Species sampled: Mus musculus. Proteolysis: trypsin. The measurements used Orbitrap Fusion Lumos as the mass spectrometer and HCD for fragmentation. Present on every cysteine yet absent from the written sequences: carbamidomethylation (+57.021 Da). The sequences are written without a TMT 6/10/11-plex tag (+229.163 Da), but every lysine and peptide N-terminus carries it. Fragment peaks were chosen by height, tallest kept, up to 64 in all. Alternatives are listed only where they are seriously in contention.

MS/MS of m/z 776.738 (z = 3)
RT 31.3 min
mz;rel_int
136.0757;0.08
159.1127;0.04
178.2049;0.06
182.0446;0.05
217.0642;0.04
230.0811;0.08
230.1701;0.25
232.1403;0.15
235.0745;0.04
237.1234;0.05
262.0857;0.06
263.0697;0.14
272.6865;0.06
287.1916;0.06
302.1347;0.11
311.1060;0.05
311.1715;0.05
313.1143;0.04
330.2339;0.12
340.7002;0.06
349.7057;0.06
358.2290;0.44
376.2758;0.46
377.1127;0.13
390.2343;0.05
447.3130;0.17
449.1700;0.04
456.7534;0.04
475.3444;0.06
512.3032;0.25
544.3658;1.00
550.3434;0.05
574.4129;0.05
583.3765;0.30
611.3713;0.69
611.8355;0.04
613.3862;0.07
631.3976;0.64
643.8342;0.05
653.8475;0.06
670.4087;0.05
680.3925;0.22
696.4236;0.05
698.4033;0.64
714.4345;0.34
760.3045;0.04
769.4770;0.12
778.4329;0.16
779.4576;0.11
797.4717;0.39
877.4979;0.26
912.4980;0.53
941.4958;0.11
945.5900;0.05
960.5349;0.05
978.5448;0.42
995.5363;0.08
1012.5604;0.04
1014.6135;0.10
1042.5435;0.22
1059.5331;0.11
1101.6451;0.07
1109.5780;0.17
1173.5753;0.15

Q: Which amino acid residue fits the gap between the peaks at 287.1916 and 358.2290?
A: That is a gap of 71.0374, so it matches alanine (A) (residue mass 71.0371).

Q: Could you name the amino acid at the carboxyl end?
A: Lysine [K].

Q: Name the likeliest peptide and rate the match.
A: GAPGVSVDM[+15.9949]NITYM[+15.9949]SPAK
P(correct): 99%

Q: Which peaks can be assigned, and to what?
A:
m/z 136.08: imm. Y
m/z 217.06: internal-M[+15.9949]S-H2O
m/z 230.17: intact tag
m/z 235.07: internal-M[+15.9949]S
m/z 262.09: internal-M[+15.9949]N
m/z 263.07: internal-DM[+15.9949]
m/z 272.69: y3++
m/z 287.19: b1
m/z 302.13: internal-SVD
m/z 311.11: internal-YM[+15.9949]
m/z 330.23: a2
m/z 358.23: b2
m/z 376.28: y1
m/z 377.11: internal-DM[+15.9949]N
m/z 447.31: y2
m/z 449.17: internal-SVDM[+15.9949]
m/z 512.30: b4
m/z 544.37: y3
m/z 583.38: a5
m/z 611.37: b5
m/z 613.39: y4-H2O
m/z 631.40: y4
m/z 670.41: a6
m/z 680.39: b6-H2O
m/z 698.40: b6
m/z 714.43: y5-CH4SO
m/z 769.48: a7
m/z 778.43: y5
m/z 779.46: b7-H2O
m/z 797.47: b7
m/z 877.50: y6-CH4SO
m/z 912.50: b8
m/z 941.50: y6
m/z 978.54: y7-CH4SO
m/z 995.54: b9-CH4SO
m/z 1042.54: y7
m/z 1059.53: b9
m/z 1109.58: b10-CH4SO
m/z 1173.58: b10